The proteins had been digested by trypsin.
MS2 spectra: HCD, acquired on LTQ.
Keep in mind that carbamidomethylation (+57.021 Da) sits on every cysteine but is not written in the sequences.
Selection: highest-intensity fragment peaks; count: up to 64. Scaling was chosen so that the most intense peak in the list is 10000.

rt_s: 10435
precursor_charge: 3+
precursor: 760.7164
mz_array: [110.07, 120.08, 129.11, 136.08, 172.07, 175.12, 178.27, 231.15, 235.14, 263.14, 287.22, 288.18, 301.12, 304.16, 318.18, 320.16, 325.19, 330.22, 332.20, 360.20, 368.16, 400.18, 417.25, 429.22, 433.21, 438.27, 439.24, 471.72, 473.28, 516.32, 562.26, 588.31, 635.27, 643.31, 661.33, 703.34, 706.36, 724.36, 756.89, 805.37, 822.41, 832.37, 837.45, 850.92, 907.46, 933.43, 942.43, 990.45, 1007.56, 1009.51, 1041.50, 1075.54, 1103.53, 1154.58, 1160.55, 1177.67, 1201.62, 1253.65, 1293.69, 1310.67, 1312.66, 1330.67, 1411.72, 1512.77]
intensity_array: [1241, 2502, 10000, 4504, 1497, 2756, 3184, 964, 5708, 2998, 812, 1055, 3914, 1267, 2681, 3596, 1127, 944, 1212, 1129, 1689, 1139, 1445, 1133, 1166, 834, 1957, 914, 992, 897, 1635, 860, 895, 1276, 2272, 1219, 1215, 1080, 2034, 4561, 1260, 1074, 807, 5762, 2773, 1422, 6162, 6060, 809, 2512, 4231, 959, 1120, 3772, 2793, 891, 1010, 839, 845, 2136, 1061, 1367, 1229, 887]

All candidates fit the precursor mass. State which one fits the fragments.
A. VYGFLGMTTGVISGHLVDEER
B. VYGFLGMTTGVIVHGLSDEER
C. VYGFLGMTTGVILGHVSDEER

Selected: B, VYGFLGMTTGVIVHGLSDEER. Compare the matched b and y ions: 17 for A, 21 for B and 18 for C.

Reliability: confident, 99%
Matched peaks:
y1 +R	175.12
y2 +E	304.16
y3 +E	433.21
y5 +SD	635.27
y7 +GL	805.37
y8 +H	942.43
y8++	471.72
y9 +V	1041.50
y10 +I	1154.58
y11 +V	1253.65
y12 +G	1310.67
y13 +T	1411.72
y13++	706.36
y14 +T	1512.77
y14++	756.89
y15++ +M	822.41
y16++ +G	850.92
y17++ +L	907.46
y19++ +GF	1009.51
b2 +VY	263.14
b3 +G	320.16
a2	235.14
GFL internal	318.18
YGF internal	368.16
Imm-H	110.07
Imm-F	120.08
Imm-Y	136.08